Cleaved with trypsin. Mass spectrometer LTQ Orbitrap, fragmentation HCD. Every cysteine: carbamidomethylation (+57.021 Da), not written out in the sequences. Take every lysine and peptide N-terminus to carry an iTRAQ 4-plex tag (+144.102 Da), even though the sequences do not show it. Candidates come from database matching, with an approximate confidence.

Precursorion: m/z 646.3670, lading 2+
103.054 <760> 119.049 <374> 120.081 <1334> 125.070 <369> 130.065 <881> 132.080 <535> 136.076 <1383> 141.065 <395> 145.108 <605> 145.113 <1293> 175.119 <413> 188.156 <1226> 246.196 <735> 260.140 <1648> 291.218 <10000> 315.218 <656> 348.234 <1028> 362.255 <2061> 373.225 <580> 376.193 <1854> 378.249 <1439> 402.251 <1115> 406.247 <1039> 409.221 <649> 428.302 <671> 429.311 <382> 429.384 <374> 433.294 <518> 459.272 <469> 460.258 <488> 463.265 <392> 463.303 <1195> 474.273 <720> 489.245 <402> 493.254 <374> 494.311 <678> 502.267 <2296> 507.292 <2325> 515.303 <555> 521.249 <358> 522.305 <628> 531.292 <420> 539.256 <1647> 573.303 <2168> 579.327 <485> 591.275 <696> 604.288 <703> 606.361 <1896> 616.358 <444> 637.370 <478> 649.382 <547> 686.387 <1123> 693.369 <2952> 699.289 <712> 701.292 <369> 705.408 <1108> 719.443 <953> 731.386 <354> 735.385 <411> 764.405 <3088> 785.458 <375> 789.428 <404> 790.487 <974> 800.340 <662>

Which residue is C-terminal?
Lysine, K.

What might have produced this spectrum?
DLEALVTDK (99%)

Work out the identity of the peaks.
291.218 y1, 507.292 y3, 502.267 b3, 573.303 b4, 606.361 y4, 260.140 b1, 686.387 b5, 406.247 y2, 790.487 y6, 719.443 y5, 474.273 a3, 373.225 b2, 460.258 y7^2, 637.370 parent-18^2, 785.458 b6

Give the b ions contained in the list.
b1, b2, b3, b4, b5 and b6.

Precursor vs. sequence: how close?
theoretical_mz=646.3710; error=-6.2 ppm.

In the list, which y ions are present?
y1, y2, y3, y4, y5, y6 and y7.